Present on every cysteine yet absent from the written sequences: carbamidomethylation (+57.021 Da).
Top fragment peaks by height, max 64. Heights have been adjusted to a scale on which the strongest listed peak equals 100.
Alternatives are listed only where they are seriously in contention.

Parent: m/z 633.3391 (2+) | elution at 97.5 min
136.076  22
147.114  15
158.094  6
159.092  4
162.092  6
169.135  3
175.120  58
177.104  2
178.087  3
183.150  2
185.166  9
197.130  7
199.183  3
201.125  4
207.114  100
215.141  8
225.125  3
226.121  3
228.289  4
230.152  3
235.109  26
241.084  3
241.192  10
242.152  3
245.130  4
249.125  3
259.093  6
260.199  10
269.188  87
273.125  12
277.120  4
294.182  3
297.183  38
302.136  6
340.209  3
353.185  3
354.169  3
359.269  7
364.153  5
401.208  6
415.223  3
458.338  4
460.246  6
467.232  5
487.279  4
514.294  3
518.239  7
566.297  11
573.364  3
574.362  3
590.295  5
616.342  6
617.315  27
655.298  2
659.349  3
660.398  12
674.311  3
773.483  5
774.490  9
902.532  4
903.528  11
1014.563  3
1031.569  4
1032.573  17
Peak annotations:
- 147.114: y1
- 260.199: y2
- 359.269: y3
- 458.338: y4
- 573.364: y5
- 660.398: y6
- 773.483: y7
- 902.532: y8
- 1031.569: y9
- 235.109: b2
- 364.153: b3
- 207.114: a2
- 302.136: int(SDV)
- 401.208: int(SDVV)
- 415.223: int(LSDV)
Ranked matches:
* SFEELSDVVLK, probability 99%
Mods: none | Elemental formula: C57H92N12O20 | Calculated monoisotopic mass: 1264.6551 Da | Error: +6.8 ppm | Share of listed intensity explained: 32% | Bond coverage: 9 of 10 | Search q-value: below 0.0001 | Stretches of unproven order: S1-F2

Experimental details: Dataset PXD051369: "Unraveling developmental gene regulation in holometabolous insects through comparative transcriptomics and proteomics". The sample derives from Bombyx mori. Experimental condition: material: whole animal; time: egg, freshly laid (white); stage: egg. The protein sample was treated with trypsin for digestion. Run on Orbitrap Exploris 480, fragmented with HCD.